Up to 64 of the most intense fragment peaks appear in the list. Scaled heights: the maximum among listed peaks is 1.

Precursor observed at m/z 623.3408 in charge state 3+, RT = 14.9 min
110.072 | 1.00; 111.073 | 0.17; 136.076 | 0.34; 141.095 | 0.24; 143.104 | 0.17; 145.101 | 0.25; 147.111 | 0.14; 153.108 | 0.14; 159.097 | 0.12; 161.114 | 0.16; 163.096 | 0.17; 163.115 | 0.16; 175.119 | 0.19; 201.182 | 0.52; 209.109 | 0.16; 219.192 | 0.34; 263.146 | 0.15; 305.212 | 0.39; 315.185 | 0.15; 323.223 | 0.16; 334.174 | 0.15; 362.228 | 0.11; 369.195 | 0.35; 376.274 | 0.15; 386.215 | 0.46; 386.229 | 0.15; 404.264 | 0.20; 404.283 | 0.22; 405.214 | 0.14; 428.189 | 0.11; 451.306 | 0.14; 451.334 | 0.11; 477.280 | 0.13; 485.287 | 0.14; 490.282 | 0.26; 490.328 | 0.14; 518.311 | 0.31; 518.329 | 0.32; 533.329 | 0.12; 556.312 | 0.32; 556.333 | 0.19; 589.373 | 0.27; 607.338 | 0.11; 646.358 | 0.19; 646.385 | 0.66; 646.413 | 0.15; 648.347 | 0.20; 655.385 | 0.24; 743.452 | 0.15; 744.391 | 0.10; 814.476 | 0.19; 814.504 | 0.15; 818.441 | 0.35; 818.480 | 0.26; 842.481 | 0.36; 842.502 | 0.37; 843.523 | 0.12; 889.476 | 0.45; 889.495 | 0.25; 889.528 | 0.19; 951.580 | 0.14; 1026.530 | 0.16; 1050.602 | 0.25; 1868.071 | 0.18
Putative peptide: (+304.21)-VNAGPVHAYVAVPGGR (confidence 99%)
Modifications: an iTRAQ 8-plex tag on the N-terminus
Calculated mass: 1867.0371 Da
Precursor error: -19.5 ppm
Bond coverage: 11 of 15
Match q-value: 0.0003
Peak labels: 110.07 = imm. H; 646.39 = b4; 386.22 = y4; 305.21 = whole tag; 842.50 = b6; 369.20 = y4-17; 818.44 = y8; 136.08 = imm. Y; 518.33 = b2; 556.31 = y6; 490.28 = b7(2+); 889.50 = y9; 1050.60 = b8; 655.39 = y7; 404.28 = b1; 648.35 = b10-17(2+); 175.12 = y1; 1026.53 = y10; 490.33 = a2; 485.29 = y5; 405.21 = internal AYVA; 607.34 = b9(2+)

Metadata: The sample was taken from Arachis hypogaea. Experimental condition: run type: fraction series; material: shell; extract: high-pH reversed-phase peptide fraction; itraq channels: mixed treatment conditions. The enzyme used for digestion was trypsin. Acquired on TripleTOF 5600.